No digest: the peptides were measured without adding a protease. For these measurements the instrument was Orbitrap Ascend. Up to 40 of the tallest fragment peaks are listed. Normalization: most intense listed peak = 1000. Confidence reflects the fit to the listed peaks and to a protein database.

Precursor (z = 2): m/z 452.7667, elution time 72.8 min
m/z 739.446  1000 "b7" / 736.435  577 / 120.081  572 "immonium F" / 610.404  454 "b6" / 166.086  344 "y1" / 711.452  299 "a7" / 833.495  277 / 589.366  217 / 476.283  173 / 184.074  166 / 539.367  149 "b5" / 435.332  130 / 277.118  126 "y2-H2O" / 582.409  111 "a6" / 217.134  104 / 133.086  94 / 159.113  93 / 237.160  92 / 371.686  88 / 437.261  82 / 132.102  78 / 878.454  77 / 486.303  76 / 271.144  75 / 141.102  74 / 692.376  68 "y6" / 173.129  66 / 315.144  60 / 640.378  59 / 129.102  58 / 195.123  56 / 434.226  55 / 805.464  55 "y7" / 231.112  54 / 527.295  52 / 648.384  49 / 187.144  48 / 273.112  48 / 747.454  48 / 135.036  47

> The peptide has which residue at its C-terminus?
It is phenylalanine (F).

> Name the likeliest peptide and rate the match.
VLRVAAEF
Match confidence: fairly confident

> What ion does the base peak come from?
The identity of the m/z 739.446 peak is b7: the first 7 residues (VLRVAAE), charge 1+.

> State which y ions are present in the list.
y1, y6 and y7.

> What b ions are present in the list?
b5, b6 and b7.